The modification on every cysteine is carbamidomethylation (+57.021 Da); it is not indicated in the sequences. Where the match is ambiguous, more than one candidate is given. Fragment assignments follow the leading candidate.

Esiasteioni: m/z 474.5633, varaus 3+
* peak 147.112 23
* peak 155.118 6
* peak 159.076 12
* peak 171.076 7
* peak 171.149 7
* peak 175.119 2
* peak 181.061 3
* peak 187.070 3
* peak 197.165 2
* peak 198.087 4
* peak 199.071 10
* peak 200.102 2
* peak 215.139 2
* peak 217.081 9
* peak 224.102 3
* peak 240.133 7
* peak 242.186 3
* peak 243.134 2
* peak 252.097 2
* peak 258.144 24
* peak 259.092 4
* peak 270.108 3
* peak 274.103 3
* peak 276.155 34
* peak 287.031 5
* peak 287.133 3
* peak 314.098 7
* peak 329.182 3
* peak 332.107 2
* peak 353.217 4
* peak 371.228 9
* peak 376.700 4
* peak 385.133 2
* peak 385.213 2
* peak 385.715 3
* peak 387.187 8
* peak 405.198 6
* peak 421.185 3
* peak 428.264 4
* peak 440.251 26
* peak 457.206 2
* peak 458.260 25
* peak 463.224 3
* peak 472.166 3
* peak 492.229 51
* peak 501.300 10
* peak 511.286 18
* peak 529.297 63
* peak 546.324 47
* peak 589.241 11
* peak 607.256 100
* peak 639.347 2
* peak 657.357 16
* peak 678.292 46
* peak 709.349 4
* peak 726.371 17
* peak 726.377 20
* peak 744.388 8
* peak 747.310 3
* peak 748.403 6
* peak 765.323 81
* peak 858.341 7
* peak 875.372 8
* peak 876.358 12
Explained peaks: 147.112: y1 +K; 276.155: y2 +E; 405.198: y3 +E; 492.229: y4 +S; 607.256: y5 +D; 678.292: y6 +A; 765.323: y7 +S; 242.186: b2 +KL; 371.228: b3 +E; 458.260: b4 +S; 529.297: b5 +A; 657.357: b6 +Q; 329.182: b6^2+; 744.388: b7 +S; 258.144: y2-H2O; 387.187: y3-H2O; 589.241: y5-H2O; 747.310: y7-H2O; 875.372: y8-H2O; 876.358: y8-NH3; 353.217: b3-H2O; 440.251: b4-H2O; 511.286: b5-H2O; 639.347: b6-H2O; 726.377: b7-H2O; 501.300: a5; 159.076: internal SA; 187.070: internal AD; 199.071: internal ES-H2O; 200.102: internal AQ; 215.139: internal LE-CO; 217.081: internal ES; 243.134: internal LE; 259.092: internal EE; 274.103: internal SAD; 287.133: internal SAQ; 314.098: internal DSE-H2O; 332.107: internal DSE
Peptide: KLESAQSADSEEK (99%)
Modifications: none
Chemical formula: C57H96N16O26
Monoisotopic mass: 1420.6682 Da
Precursor error: -0.1 ppm
Explained intensity: 81%
Cleavages seen: 11 of 12
Protein: AMPK1_CBM domain-containing protein (CELE_F46H5.7, H2L049)
Species: Caenorhabditis elegans
Precursor neutral mass: 1420.668 Da
Residues whose order the peaks leave open: K1-L2

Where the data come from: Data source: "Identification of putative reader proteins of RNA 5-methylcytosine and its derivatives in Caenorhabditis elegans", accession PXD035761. Taxonomy: Caenorhabditis elegans. Sample conditions: material: whole worm lysate, RNA bait pulldown; time: gravid adult; medium: NGM plates with E. coli HB101. Proteins were proteolysed with trypsin. The instrument used was Q Exactive. Fragment peaks have been charge-reduced to 1+ wherever their charge could be determined.